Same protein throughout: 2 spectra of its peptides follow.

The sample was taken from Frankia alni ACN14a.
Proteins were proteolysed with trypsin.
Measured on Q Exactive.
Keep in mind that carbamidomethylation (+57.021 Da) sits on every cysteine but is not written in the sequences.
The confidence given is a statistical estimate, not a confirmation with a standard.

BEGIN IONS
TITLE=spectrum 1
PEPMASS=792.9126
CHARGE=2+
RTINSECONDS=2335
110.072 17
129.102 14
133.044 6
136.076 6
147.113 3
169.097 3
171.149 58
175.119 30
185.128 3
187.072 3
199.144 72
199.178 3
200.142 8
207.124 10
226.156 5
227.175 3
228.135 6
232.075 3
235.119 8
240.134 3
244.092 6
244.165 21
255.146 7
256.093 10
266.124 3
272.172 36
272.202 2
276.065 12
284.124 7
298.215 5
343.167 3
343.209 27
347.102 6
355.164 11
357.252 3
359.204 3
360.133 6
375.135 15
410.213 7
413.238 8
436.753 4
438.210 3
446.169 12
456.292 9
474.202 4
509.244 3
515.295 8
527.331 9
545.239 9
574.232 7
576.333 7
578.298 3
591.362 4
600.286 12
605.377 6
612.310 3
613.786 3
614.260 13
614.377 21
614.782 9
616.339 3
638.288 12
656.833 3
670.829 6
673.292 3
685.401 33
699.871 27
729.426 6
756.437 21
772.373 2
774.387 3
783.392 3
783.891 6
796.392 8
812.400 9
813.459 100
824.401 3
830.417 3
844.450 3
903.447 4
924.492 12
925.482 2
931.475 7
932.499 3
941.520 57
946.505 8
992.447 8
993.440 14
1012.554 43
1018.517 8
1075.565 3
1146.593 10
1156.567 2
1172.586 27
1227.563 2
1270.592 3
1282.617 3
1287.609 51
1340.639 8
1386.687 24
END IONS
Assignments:
- y(9), 813.46
- b(2), 199.14
- a(2), 171.15
- y(10), 941.52
- y(13), 1287.61
- y(11), 1012.55
- y(2), 272.17
- y(7), 685.40
- y(1), 175.12
- y(3), 343.21
- y(12), 1172.59
- y(14), 1386.69
- y(8), 756.44
- int VDC, 375.14
- int VDCA, 446.17
- y(10)-NH3, 924.49
- int DC, 276.07
- y(5), 527.33
- y(4), 456.29
- b(4), 413.24
- y(2)-NH3, 255.15
- int CAQ, 360.13
- immonium C(cam), 133.04
- int DCA, 347.10
- b(3), 298.22
- int VVDC, 474.20
- int CA, 232.08
- y(13)-NH3, 1270.59
- int AP, 169.10
- int AL, 185.13
- b(7), 772.37
Proposed peptide: VVVDCAQGAASALAPR 99%

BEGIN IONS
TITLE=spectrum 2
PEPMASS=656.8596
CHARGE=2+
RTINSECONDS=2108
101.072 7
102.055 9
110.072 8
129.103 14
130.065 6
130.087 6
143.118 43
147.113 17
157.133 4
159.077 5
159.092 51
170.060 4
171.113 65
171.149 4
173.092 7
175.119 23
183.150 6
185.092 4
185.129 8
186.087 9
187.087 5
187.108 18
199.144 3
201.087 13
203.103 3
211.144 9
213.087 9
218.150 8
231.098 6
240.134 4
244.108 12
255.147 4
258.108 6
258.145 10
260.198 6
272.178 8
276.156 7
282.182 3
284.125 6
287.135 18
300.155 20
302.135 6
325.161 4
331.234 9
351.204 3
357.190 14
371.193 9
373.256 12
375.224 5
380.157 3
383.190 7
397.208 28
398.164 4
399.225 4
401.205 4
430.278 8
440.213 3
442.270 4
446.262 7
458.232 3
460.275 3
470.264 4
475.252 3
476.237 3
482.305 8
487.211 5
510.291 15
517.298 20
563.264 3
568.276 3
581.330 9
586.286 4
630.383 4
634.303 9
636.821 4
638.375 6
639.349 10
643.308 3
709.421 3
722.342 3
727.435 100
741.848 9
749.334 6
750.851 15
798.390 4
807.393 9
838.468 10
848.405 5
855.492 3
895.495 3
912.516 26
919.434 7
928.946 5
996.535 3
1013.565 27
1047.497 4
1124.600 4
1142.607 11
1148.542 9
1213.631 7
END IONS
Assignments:
- y(7), 727.44
- b(2), 171.11
- a(2), 143.12
- int PLGE, 397.21
- y(10), 1013.57
- y(9), 912.52
- b(3), 300.16
- y(5), 517.30
- int TGQ, 287.14
- y(1), 147.11
- int PLGEL, 510.29
- y(1)-H2O, 129.10
- int AE, 201.09
- y(11), 1142.61
- y(8)-NH3, 838.47
- int ET-H2O, 213.09
- int GELA, 371.19
- immonium E, 102.06
- int PL, 211.14
- y(3), 331.23
- int GQ, 186.09
- int PLGELA, 581.33
- y(2), 218.15
- int LA, 185.13
- int AE-CO, 173.09
- b(4)-H2O, 383.19
- immonium Q, 101.07
- int AET, 302.14
- int AET-H2O, 284.13
- int PL-CO, 183.15
- y(1)-NH3, 130.09
- int ET, 231.10
- int TG, 159.08
- y(4)-H2O, 442.27
- int LA-CO, 157.13
- b(4), 401.21
- y(6), 630.38
- b(6), 586.29
- y(11)-H2O, 1124.60
- y(4), 460.28
- b(5)-H2O, 440.21
- y(7)-H2O, 709.42
- int ET-CO, 203.10
- y(10)-NH3, 996.54
- b(6)-H2O, 568.28
- y(9)-NH3, 895.50
- y(8), 855.49
Proposed peptide: VAETGQPLGELAK 99%
Likely co-fragmented peptide: IGWIGTGHTQAVDASAEEK (3+, m/z 657.33): y(2) 276.16, b(3) 357.19, y(4) 476.24, y(5) 563.26, y(6) 634.30, y(7) 749.33, y(8) 848.41, y(9) 919.43, y(10) 1047.50, y(11) 1148.54

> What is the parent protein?
Phosphoglucosamine mutase (glmM, Q0RRN7).

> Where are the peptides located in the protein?
VVVDCAQGAASALAPR (182-197), VAETGQPLGELAK (358-370).

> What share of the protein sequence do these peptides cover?
29 of 455 residues; coverage 6%.